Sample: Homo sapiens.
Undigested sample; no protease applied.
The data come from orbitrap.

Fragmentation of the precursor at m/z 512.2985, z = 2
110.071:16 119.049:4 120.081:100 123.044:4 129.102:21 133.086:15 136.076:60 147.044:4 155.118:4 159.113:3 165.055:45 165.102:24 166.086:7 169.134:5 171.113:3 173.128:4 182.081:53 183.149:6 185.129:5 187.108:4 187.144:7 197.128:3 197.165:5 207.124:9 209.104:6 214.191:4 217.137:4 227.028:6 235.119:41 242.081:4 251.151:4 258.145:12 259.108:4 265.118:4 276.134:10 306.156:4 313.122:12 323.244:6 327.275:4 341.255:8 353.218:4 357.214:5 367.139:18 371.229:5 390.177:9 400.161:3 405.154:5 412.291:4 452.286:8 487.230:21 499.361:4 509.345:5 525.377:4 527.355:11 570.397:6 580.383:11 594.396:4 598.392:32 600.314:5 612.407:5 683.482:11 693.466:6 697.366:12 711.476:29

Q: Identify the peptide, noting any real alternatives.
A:
  KLVSVALMY [99%]

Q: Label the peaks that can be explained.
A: imm Y 136.08, y1 182.08, b6 598.39, b7 711.48, y2 313.12, SVA internal 258.15, b5 527.36, b6-H2O 580.38, a7 683.48, b3 341.26, b7-H2O 693.47, b3-H2O 323.24, a6 570.40, b5-H2O 509.35, VSVA internal 357.21, SVAL internal 371.23, a2 214.19, a5 499.36

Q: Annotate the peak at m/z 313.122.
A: The ion at m/z 313.122 is y2, corresponding to the last 2 residues (MY), charge 1+.

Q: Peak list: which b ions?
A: b3, b5, b6 and b7.

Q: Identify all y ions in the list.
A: y1 and y2.

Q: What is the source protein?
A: Pro-adrenomedullin (ADM, P35318), residues 2 to 10.